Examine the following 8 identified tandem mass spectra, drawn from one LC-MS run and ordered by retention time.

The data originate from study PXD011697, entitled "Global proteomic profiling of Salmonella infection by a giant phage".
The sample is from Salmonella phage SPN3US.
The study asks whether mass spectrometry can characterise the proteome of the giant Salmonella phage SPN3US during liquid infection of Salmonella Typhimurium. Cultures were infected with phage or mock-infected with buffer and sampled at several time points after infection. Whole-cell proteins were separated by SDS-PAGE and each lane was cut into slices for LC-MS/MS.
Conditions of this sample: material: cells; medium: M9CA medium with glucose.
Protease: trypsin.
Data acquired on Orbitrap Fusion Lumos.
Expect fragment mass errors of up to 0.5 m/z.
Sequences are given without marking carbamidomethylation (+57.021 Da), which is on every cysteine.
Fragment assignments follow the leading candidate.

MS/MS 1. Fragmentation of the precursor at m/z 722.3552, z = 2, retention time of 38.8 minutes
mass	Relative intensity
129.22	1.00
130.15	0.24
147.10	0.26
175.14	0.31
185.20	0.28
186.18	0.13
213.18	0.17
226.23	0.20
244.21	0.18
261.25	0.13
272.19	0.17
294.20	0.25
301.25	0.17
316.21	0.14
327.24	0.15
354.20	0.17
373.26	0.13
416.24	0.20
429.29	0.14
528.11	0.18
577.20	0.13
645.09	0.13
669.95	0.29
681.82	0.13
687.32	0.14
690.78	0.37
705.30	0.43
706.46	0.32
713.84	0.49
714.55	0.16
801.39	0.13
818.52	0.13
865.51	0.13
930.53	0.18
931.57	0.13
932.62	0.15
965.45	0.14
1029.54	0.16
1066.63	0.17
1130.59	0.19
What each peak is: 147.10 = y1 +K, 294.20 = y2 +M[Oxidation], 416.24 = b4, 129.22 = y1-H2O, 713.84 = p-H2O^2+
First choice: ADKTVEYETLM[Oxidation]K, highly likely
Formula: C62H102N14O23S

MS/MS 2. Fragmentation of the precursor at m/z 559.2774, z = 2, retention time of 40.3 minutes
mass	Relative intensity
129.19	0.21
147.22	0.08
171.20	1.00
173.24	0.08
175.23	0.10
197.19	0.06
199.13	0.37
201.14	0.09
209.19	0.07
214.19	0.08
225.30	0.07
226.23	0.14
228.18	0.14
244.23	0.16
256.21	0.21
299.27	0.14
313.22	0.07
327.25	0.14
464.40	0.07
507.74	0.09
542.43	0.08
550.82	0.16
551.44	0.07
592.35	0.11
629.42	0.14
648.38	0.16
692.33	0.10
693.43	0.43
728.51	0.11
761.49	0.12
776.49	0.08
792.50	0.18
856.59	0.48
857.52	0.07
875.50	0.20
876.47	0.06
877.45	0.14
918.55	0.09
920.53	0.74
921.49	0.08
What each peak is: 175.23 = y1 +R, 692.33 = y6, 313.22 = b3 +QLA, 225.30 = b2-NH3, 214.19 = a2
First choice: QLALTGDEDR, highly likely
Formula: C45H76N14O19

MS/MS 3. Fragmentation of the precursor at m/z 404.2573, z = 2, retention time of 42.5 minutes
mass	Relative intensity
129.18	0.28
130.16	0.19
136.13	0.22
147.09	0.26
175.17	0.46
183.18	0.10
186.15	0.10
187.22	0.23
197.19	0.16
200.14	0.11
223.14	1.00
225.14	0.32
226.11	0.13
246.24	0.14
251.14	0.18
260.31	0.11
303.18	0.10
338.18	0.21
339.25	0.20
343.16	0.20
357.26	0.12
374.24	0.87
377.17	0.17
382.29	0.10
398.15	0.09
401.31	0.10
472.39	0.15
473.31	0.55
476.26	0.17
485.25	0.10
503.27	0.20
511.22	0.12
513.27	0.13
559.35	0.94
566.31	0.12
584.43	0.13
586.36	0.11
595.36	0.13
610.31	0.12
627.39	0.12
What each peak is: 147.09 = y1 +K, 260.31 = y2 +L, 225.14 = b2 +SH, 338.18 = b3 +L, 129.18 = y1-H2O, 197.19 = a2
First choice: SHLPLLK, highly likely
Formula: C38H66N10O9 | Protein: Putative radical SAM superfamily protein 2 (SPN3US_0164, G5DEQ7) | Organism: Salmonella phage

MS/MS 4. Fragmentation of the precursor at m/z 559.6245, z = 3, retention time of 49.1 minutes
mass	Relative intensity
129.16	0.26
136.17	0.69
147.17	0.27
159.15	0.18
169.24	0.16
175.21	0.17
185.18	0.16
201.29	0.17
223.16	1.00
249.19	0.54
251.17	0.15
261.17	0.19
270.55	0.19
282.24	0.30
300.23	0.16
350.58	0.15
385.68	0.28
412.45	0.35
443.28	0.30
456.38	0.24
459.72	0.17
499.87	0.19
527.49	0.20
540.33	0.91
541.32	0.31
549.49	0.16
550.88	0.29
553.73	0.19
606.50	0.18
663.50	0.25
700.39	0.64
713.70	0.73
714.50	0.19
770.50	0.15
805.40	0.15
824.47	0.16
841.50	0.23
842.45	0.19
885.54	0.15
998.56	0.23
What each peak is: 147.17 = y1 +K, 770.50 = y6, 385.68 = y6^2+, 885.54 = y7 +D, 443.28 = y7^2+, 998.56 = y8 +I, 499.87 = y8^2+, 549.49 = y9^2+ +V, 606.50 = y10^2+ +N, 663.50 = y11^2+ +N, 713.70 = y12^2+ +T, 251.17 = b2 +SY, 129.16 = y1-H2O, 540.33 = y9-H2O^2+, 223.16 = a2, 553.73 = p-H2O^3+, 136.17 = Y immonium
First choice: SYTNNVIDQRPIEK, almost certain
Formula: C72H117N21O25 | Protein: Uncharacterized protein (SPN3US_0214, G5DEV7) | Organism: Salmonella phage

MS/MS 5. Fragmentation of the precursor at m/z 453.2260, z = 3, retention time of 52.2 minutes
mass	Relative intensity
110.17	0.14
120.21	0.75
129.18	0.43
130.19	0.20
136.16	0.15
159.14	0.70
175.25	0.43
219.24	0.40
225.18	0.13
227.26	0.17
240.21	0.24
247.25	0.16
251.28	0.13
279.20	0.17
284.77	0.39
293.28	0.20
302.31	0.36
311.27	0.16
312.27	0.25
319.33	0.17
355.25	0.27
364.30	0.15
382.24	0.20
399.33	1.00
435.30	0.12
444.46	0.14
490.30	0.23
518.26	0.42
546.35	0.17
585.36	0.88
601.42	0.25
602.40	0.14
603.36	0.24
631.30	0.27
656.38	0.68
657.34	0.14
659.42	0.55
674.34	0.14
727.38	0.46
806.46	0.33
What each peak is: 175.25 = y1 +R, 312.27 = y2 +H, 399.33 = y3 +S, 585.36 = y4 +W, 293.28 = y4^2+, 656.38 = y5 +A, 727.38 = y6 +A, 364.30 = y6^2+, 240.21 = b2 +[Gln->pyro-Glu]-QK, 355.25 = b3 +D, 518.26 = b4 +Y, 631.30 = b5 +I, 382.24 = y3-NH3, 490.30 = a4, 110.17 = H immonium, 136.16 = Y immonium, 159.14 = W immonium, 657.34 = y5 isotope
First choice: [Gln->pyro-Glu]-QKDYIAAWSHR, almost certain
Formula: C62H88N18O17 | Protein: Uncharacterized protein (SPN3US_0243, G5DEY6) | Organism: Salmonella phage

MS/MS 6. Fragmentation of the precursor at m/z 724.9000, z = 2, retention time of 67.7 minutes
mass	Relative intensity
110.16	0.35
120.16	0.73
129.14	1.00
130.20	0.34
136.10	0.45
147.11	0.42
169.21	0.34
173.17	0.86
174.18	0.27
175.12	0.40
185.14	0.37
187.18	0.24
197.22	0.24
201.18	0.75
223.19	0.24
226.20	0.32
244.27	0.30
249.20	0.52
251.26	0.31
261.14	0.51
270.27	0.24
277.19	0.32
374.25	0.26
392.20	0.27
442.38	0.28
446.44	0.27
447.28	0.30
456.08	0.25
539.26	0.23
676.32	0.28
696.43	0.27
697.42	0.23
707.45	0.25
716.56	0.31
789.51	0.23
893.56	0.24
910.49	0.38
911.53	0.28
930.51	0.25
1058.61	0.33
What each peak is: 147.11 = y1 +K, 261.14 = y2 +N, 392.20 = y3 +M, 539.26 = y4 +F, 270.27 = b2 +LR, 696.43 = b6, 910.49 = b8 +LT, 456.08 = b8^2+, 129.14 = y1-H2O, 374.25 = y3-H2O, 893.56 = b8-NH3, 120.16 = F immonium, 911.53 = b8 isotope
First choice: LRDTPILTFMNK, almost certain
Formula: C65H109N17O18S

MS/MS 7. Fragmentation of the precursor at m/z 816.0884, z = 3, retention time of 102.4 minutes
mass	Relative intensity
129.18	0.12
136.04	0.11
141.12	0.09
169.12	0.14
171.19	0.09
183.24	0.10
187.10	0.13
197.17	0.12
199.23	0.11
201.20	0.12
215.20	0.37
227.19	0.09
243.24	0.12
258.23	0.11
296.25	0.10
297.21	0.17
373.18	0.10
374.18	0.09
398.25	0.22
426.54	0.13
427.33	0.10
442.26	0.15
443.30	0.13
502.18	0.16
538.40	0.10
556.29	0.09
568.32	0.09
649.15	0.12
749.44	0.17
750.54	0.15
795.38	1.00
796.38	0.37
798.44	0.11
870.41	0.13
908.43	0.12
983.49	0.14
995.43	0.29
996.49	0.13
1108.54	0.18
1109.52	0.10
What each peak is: 538.40 = y4, 795.38 = y6 +PC, 398.25 = y6^2+, 908.43 = y7 +I, 995.43 = y8 +S, 1108.54 = y9 +L, 243.24 = b2 +EI, 129.18 = y1-H2O, 215.20 = a2, 796.38 = y6 isotope, 996.49 = y8 isotope, 1109.52 = y9 isotope
First choice: EIPAQTVASASGLILSIPCDEFK, highly likely
Formula: C108H176N26O36S | Protein: Uncharacterized protein (SPN3US_0117, G5DEL0) | Organism: Salmonella phage

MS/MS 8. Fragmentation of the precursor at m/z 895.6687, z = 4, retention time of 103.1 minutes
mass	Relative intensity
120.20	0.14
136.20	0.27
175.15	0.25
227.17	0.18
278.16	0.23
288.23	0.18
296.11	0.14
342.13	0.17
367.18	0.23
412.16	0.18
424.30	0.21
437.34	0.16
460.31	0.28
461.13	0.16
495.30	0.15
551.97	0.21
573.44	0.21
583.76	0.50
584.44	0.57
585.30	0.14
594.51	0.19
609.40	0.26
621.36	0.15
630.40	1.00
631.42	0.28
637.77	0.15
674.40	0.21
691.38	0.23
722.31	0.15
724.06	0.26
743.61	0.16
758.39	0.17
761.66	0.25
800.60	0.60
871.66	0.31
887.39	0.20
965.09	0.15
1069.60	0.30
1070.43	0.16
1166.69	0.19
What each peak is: 175.15 = y1 +R, 460.31 = y4 +GID, 573.44 = y5 +I, 743.61 = y7 +LG, 800.60 = y8 +G, 871.66 = y9 +A, 1069.60 = y11 +PT, 1166.69 = y12 +P, 583.76 = y12^2+, 412.16 = b5-H2O, 630.40 = y6 or b7, 120.20 = F immonium, 136.20 = Y immonium, 1070.43 = y11 isotope
First choice: AAGDDEAMFYDEDYVTALEHGLPPTAGLGIGIDR, highly likely
Formula: C157H235N39O55S